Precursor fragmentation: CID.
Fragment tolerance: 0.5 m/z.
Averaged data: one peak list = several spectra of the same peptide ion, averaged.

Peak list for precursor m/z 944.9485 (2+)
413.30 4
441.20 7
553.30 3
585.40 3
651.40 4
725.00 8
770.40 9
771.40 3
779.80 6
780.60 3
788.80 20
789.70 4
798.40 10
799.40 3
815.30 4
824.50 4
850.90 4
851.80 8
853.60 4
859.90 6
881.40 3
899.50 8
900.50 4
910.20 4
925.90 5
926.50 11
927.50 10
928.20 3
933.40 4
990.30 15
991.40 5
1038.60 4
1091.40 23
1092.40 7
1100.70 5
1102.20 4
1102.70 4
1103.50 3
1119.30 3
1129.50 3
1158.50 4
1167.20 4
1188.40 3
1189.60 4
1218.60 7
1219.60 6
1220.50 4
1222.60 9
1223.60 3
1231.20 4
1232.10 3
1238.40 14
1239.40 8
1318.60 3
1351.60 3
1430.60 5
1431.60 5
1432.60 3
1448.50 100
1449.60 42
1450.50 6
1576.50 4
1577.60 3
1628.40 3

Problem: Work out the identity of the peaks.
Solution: 553.30 y4, 933.40 y7, 990.30 y8, 1091.40 y9, 1238.40 y10, 1351.60 y11, 1448.50 y12, 725.00 y12^2, 788.80 y13^2, 824.50 y14^2, 859.90 y15^2, 441.20 b5, 651.40 b7, 798.40 b8, 899.50 b9, 1222.60 b12, 1430.60 y12-H2O, 1431.60 y12-NH3, 881.40 b9-H2O, 1318.60 b13-H2O, 413.30 a5, 770.40 y6 or a8, 799.40 b8 isotope, 900.50 b9 isotope, 991.40 y8 isotope, 1092.40 y9 isotope, 1223.60 b12 isotope, 1239.40 y10 isotope, 1432.60 y12-NH3 isotope, 1449.60 y12 isotope

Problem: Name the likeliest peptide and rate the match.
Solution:
* GIAAQPLFTGYCNYENK, 0.99

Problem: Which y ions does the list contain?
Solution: y4, y7, y8, y9, y10, y11, y12, y13, y14 and y15.